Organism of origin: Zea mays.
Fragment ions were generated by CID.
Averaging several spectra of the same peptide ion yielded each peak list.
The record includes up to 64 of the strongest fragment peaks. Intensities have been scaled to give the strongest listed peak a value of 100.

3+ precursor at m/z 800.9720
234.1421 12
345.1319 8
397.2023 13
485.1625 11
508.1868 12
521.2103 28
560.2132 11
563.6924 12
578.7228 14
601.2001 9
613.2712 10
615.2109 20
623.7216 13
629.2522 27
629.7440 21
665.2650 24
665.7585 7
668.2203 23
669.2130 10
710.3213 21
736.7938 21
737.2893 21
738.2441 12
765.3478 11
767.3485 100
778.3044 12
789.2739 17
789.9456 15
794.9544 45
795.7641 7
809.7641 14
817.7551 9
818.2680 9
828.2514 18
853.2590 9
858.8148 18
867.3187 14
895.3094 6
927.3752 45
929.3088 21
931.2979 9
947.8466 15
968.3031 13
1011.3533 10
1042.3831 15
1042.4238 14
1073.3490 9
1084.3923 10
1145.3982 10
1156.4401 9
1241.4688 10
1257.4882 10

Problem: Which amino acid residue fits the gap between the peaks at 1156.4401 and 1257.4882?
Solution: Observed 101.0481, residue mass 101.0477, matched to threonine (T).

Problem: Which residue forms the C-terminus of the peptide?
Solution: That is lysine (K).

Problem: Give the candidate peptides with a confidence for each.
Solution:
1. TDQYC(cam)C(cam)TGSATDNC(cam)GPTDYSK | 99%

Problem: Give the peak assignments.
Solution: y7 at 767.3485 | y8 at 927.3752 | parent-18^3 at 794.9544 | y9^2 at 521.2103 | y11^2 at 629.2522 | b5 at 668.2203 | y11^2 13C at 629.7440 | b7 at 929.3088 | y14^2 13C at 737.2893 | y6 at 710.3213 | y14^2 at 736.7938 | y16-17^2 at 858.8148 | b6 at 828.2514 | y16^2 at 867.3187 | y10^2 at 578.7228 | y3 at 397.2023 | b8-18 at 968.3031 | y2 at 234.1421 | y15-18^2 at 778.3044 | b4 at 508.1868 | y5 at 613.2712 | y11 at 1257.4882 | b5 13C at 669.2130 | y19-17^2 at 1084.3923 | y10 at 1156.4401 | b9 at 1073.3490 | b3 at 345.1319

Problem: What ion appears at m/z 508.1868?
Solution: The signal at m/z 508.1868 is annotated b4: the first 4 residues (TDQY), charge 1+.

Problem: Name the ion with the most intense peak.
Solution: That's y7 at m/z 767.3485, in other words the last 7 residues (GPTDYSK), charge 1+.

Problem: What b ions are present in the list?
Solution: b3, b4, b5, b6, b7 and b9.

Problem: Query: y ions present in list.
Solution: y2, y3, y5, y6, y7, y8, y9, y10, y11, y14 and y16.